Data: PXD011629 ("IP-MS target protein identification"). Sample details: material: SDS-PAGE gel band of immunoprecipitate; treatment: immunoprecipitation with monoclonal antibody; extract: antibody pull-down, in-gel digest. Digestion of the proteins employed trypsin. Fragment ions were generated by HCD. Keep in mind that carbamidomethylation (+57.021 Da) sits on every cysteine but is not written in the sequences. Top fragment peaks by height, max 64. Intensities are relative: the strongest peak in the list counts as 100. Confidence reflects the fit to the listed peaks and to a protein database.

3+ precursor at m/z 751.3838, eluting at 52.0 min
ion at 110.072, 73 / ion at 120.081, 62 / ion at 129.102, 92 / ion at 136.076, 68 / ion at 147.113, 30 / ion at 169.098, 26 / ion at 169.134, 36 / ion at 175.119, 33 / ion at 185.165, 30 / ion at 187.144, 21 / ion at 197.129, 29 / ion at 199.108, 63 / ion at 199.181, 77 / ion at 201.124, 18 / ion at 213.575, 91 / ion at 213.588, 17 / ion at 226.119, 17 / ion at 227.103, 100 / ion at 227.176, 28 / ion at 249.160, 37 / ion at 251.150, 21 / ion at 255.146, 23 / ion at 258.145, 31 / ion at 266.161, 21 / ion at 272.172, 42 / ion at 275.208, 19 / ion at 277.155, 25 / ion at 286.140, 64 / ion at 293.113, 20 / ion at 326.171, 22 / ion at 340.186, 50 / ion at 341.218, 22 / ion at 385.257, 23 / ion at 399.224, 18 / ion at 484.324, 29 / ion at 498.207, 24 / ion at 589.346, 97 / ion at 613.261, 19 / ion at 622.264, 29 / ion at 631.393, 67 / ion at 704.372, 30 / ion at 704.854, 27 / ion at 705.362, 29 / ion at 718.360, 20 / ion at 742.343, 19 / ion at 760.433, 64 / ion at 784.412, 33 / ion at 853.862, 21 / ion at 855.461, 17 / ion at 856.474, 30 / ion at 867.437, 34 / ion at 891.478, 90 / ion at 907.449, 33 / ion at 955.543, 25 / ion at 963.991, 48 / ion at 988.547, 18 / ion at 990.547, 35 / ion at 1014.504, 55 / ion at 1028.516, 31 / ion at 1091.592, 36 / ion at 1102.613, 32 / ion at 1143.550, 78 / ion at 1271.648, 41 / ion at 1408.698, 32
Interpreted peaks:
| m/z | ion |
|---|---|
| 589.346 | y5 |
| 1143.550 | y9 |
| 110.072 | immonium H |
| 136.076 | immonium Y |
| 286.140 | int. DGL |
| 120.081 | immonium F |
| 1014.504 | y8 |
| 340.186 | int. PEL |
| 963.991 | y15++ |
| 272.172 | y2 |
| 1271.648 | y10 |
| 1091.592 | b9-H2O |
| 169.134 | a2 |
| 867.437 | y7 |
| 175.119 | y1 |
| 907.449 | y14++ |
| 1408.698 | y11 |
| 1028.516 | y16++ |
| 704.372 | y6 |
| 197.129 | b2 |
| 705.362 | y11++ isotope |
| 704.854 | y11++ |
| 255.146 | y2-NH3 |
| 326.171 | b3 |
| 718.360 | y17+++ |
Rank 1: VPELYEIHKEFYDGLFPR
How sure: confident
PTMs: none
Elemental formula: C108H154N24O29
Monoisotopic mass: 2251.1314 Da
Mass error: -0.8 ppm
Matched intensity: 44%
Bond coverage: 13 of 17
Protein: Breakpoint cluster region protein (BCR, P11274)
Position in protein: 550-567
Organism: Homo sapiens
Precursor neutral mass: 2251.130 Da
Order not fixed by the main ion series: Y5-I7, G14-F16